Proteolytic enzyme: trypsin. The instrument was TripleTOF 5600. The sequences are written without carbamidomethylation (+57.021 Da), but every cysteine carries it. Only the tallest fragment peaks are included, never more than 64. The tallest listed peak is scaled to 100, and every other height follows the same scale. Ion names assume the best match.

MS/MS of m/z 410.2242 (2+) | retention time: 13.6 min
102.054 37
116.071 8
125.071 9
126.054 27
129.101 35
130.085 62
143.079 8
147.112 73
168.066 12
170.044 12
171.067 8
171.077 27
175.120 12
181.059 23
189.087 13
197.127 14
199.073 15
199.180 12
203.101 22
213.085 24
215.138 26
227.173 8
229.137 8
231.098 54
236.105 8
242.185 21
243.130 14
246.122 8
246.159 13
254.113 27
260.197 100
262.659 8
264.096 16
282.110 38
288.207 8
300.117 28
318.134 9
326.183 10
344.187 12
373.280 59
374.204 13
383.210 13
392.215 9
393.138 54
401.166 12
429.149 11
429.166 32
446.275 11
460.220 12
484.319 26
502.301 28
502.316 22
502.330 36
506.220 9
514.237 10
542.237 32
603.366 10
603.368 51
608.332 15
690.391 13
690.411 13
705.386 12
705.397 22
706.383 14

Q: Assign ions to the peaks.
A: 147.112 is y1 +K | 260.197 is y2 +L | 373.280 is y3 +I | 502.330 is y4 +E | 603.368 is y5 +T | 690.411 is y6 +S | 318.134 is b3 +EST | 129.101 is y1-H2O | 130.085 is y1-NH3 | 242.185 is y2-H2O | 484.319 is y4-H2O | 199.073 is b2-H2O | 300.117 is b3-H2O | 429.166 is b4-H2O | 542.237 is b5-H2O | 102.054 is a1 | 189.087 is a2 | 199.180 is internal IL-CO | 203.101 is internal TE-CO | 213.085 is internal TE-H2O | 215.138 is internal EI-CO | 227.173 is internal IL | 231.098 is internal TE | 243.130 is internal EI | 344.187 is internal TEI

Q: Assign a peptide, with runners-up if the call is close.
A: ESTEILK - almost certain

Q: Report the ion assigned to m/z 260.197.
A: The identity of the m/z 260.197 peak is y2: the last 2 residues (LK), charge 1+.

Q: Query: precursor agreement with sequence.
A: Against the calculated m/z of 410.2266, the error is -5.7 ppm.